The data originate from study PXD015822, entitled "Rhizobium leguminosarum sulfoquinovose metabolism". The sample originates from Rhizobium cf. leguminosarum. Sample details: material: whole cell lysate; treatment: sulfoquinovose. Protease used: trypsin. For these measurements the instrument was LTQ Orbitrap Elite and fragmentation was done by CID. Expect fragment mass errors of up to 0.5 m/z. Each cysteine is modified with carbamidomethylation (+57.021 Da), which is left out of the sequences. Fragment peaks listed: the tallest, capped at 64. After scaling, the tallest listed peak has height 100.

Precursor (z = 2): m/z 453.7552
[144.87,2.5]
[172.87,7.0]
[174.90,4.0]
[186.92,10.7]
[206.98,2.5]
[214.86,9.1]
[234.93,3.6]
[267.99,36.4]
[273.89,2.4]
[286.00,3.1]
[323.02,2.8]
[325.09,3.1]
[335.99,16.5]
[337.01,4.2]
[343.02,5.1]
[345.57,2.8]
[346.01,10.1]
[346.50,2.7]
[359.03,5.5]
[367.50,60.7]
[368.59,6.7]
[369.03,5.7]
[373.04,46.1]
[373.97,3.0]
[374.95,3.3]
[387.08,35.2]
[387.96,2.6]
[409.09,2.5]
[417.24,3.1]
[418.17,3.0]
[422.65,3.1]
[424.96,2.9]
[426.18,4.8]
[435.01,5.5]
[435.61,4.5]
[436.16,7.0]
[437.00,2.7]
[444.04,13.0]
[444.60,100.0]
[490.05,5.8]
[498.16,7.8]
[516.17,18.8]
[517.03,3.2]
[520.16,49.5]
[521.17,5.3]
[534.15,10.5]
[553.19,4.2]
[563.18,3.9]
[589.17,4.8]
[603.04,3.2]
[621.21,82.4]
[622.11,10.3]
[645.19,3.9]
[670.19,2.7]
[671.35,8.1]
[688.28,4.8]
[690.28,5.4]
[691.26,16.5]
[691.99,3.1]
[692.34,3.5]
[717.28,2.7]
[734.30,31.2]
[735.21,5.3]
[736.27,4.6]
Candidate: ATLTFPTR (prob. 99%)
Modifications: none; Monoisotopic mass: 905.4971 Da; Mass error: -1.3 ppm; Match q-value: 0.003
Fragment ions:
174.90: y1
267.99: b3-H2O
286.00: b3
367.50: y6++
369.03: b4-H2O
373.04: y3
373.97: y3 isotope
387.08: b4
387.96: b4 isotope
444.60: precursor-H2O++
516.17: b5-H2O
517.03: b5-H2O isotope
520.16: y4
521.17: y4 isotope
534.15: b5
621.21: y5
622.11: y5 isotope
717.28: y6-NH3
734.30: y6
735.21: y6 isotope